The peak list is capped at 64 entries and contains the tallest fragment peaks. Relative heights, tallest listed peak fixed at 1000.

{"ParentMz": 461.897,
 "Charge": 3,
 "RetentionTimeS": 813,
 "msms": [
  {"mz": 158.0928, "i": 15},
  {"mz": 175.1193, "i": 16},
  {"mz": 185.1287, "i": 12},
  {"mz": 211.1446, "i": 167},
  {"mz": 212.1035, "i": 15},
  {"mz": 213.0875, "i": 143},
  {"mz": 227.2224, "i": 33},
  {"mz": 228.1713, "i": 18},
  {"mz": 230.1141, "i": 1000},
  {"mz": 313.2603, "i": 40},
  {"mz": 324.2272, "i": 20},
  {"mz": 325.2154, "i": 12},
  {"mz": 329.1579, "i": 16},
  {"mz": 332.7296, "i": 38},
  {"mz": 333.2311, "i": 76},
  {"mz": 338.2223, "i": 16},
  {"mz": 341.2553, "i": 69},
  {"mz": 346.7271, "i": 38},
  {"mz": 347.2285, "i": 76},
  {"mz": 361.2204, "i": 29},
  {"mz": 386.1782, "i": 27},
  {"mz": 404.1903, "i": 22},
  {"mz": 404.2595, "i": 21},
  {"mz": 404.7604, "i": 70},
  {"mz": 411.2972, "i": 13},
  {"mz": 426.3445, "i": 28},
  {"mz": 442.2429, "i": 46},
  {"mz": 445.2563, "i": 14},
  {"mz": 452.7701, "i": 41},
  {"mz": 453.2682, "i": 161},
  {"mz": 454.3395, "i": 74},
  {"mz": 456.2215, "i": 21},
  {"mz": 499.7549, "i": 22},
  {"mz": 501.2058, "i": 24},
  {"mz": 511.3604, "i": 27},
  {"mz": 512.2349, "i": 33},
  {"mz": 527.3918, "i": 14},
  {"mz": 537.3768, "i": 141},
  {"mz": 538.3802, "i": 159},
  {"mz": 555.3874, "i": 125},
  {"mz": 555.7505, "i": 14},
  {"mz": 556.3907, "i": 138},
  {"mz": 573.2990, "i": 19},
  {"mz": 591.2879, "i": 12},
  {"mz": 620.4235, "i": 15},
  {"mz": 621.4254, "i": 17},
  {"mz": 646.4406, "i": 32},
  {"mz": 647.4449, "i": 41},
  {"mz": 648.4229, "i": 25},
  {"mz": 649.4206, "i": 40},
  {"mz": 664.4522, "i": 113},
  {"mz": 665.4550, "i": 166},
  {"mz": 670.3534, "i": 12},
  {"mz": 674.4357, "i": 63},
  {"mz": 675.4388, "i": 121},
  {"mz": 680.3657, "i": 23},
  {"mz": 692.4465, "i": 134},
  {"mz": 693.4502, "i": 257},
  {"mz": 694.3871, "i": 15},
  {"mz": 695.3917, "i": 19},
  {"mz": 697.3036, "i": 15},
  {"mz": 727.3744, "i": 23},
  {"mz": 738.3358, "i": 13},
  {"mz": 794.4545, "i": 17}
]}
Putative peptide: RGGDN[Deamidated]RGPPDSVR
Conf.: high
Not ruled out: none found
Formula: C54H90N22O21; Calculated mass: 1382.6651 Da; Bond coverage: 8 of 12; Protein match: Eukaryotic translation initiation factor 4 gamma 1a isoform X1 (eif4g1a, A0A8M3B020); Residues: 1225-1237
Peak identities:
158.0928 y1-NH3
175.1193 y1
230.1141 y4-NH3 2+
329.1579 b6 2+
361.2204 y3
386.1782 b4
442.2429 y8 2+
456.2215 parent-NH3 3+
499.7549 y9 2+
501.2058 b5
512.2349 b10 2+
555.7505 b11 2+
573.2990 y5
670.3534 y6
697.3036 b7-NH3
727.3744 y7

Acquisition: Taxon: Danio rerio. Proteins were proteolysed with trypsin. Which fragmentation method? HCD.